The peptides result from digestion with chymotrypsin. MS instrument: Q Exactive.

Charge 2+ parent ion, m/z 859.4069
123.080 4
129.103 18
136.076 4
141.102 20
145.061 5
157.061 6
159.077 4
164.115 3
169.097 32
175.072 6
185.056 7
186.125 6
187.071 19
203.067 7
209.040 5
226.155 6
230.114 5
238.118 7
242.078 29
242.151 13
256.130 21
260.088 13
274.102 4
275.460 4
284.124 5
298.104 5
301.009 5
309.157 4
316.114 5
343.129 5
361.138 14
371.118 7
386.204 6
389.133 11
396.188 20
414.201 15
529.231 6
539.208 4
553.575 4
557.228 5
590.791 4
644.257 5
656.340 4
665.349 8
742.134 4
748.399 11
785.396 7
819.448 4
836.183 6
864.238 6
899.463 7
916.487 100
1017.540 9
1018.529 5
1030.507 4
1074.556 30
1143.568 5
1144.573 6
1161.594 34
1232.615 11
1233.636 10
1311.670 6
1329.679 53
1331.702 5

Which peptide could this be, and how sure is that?
N[Deamidated]SGEPASGTPAGRSSTQL
Confidence: high, 98%

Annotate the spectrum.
[(141.102, "int PA-CO"), (145.061, "int SG"), (159.077, "int AS"), (169.097, "int PA"), (175.072, "a2"), (185.056, "b2-H2O"), (187.071, "int GE"), (203.067, "b2"), (230.114, "int TQ"), (238.118, "int PAS-H2O"), (242.078, "b3-H2O"), (242.151, "y2-H2O"), (256.130, "int PAS"), (260.088, "b3"), (274.102, "int SGE"), (284.124, "int GEP"), (361.138, "a4"), (371.118, "b4-H2O"), (389.133, "b4"), (414.201, "int PASGT"), (529.231, "a6"), (539.208, "b6-H2O"), (557.228, "b6"), (644.257, "b7"), (656.340, "y14-H2O²⁺"), (665.349, "y14²⁺"), (748.399, "y7"), (819.448, "y8"), (899.463, "y9-NH3"), (916.487, "y9"), (1017.540, "y10"), (1074.556, "y11"), (1143.568, "y12-H2O"), (1144.573, "y12-NH3"), (1161.594, "y12"), (1232.615, "y13"), (1311.670, "y14-H2O"), (1329.679, "y14")]

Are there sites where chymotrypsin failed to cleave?
No missed sites.

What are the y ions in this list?
y7, y8, y9, y10, y11, y12, y13 and y14.

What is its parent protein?
Uncharacterized protein (NITMOv2_4476, A0A0K2GIT2), residues 77 to 94.